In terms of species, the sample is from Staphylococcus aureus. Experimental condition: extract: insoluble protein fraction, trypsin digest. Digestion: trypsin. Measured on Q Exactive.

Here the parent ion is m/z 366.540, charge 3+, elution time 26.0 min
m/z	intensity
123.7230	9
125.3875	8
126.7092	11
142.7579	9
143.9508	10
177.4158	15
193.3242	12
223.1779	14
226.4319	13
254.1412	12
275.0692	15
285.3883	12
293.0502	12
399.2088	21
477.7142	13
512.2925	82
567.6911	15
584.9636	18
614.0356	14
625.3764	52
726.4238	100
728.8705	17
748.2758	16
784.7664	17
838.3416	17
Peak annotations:
- y3 +HSR, 399.21
- y4 +L, 512.29
- y5 +I, 625.38
- y6 +T, 726.42
Interpretation: NASVTILHSR
Assignment confidence: 90%
Next best: none close
PTMs: none
Molecular formula: C46H80N16O15
Calculated mass: 1096.5989 Da
Matched intensity: 48%
Bonds covered: 4 of 9
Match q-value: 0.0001
From protein: Bifunctional protein FolD (folD, Q99V34)
Organism: Staphylococcus aureus
Measured neutral mass: 1096.598 Da
Order not shown by the fragments: N1-V4, H8-R10